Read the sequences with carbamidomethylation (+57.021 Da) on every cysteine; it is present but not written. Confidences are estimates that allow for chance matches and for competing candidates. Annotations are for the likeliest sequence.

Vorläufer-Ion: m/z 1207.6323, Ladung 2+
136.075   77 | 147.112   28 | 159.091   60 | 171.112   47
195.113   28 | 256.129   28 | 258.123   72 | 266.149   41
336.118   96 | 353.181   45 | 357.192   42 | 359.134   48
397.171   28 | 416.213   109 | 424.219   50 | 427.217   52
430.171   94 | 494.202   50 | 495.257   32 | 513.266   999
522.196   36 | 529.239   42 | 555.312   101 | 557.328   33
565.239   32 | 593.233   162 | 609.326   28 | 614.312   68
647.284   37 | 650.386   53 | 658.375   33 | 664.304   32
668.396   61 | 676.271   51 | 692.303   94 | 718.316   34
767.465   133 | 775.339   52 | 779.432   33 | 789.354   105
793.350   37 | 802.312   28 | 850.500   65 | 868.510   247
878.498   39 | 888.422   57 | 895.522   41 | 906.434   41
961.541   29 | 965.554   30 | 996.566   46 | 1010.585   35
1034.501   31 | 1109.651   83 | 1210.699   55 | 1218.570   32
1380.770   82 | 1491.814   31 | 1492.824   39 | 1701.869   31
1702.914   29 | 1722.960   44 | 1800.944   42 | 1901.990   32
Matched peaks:
416.213 y5
513.266 y6 +P
614.312 y7 +T
1380.770 y14
1722.960 y17 +TIQ
336.118 b3 +YGD
522.196 b4 +W
593.233 b5 +A
692.303 b6 +V
793.350 b7 +T
906.434 b8 +I
1034.501 b9 +Q
1701.869 b15
1800.944 b16 +V
1901.990 b17 +T
495.257 y6-H2O
1491.814 y15-NH3
775.339 b7-H2O
888.422 b8-H2O
494.202 a4
565.239 a5
664.304 a6
171.112 internal-AV
195.113 internal-PP
256.129 internal-PAS
258.123 internal-WA
266.149 internal-PPA
353.181 internal-PPAS
357.192 internal-WAV
359.134 internal-GDW
424.219 internal-PPASA
427.217 internal-PLTD
430.171 internal-GDWA
555.312 internal-PLTDK
668.396 internal-PLTDKL
136.075 imm Y
159.091 imm W
1492.824 y15-NH3 iso1
Peptide: YGDWAVTIQPLTDKLVTPPASAA, 0.99
Modifications: none | Elemental formula: C111H172N26O34 | Calculated monoisotopic mass: 2413.2529 Da | Mass error: -1.2 ppm | Bonds covered: 11 of 22 | Measured neutral mass: 2413.250 Da | Peptide ends: one end was not made by the enzyme | Residues the ladder does not order: Y1-D3, P10-L15, P19-A23

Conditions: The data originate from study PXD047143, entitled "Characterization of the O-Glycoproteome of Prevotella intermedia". The material is from Prevotella intermedia ATCC 25611 = DSM 20706. Conditions of this sample: strain: ATCC 25611. Proteolysis: trypsin. Acquired on Orbitrap Fusion Lumos.